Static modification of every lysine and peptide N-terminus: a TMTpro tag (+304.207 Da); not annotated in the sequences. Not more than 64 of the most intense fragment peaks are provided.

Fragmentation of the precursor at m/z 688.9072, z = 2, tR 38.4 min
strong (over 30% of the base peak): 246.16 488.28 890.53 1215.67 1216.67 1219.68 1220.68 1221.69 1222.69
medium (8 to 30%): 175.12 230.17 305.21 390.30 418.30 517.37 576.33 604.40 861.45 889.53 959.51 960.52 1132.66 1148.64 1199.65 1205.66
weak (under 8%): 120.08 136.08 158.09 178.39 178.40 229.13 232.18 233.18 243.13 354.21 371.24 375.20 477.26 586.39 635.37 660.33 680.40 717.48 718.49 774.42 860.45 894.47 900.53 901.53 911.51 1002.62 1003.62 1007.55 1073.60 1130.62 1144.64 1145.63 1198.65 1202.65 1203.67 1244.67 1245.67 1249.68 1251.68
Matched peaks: 175.12 (y(1) +R), 246.16 (y(2) +A), 375.20 (y(3) +E), 488.28 (y(4) +L), 660.33 (y(6) +GD), 860.45 (y(8) +SI), 959.51 (y(9) +V), 418.30 (b(1) +I), 517.37 (b(2) +V), 604.40 (b(3) +S), 717.48 (b(4) +I), 889.53 (b(6) +GD), 1002.62 (b(7) +L), 158.09 (y(1)-NH3), 229.13 (y(2)-NH3), 586.39 (b(3)-H2O), 390.30 (a(1)), 305.21 (whole tag)
Leading candidate: IVSIGDLEAR
How sure: 0.99
Elemental formula: C54[13C]7H106N14[15N]2O19; Monoisotopic mass: 1375.7996 Da; Matched intensity: 28%; Bonds covered: 8 of 9; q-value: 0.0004; Source protein: Pre-mRNA-splicing factor SLU7 (SLU7, Q02775); Residues: 353-362; Order taken from the database: G5-D6

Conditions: Sample from Saccharomyces cerevisiae. For digestion, trypsin was used. Fragmentation mode: HCD.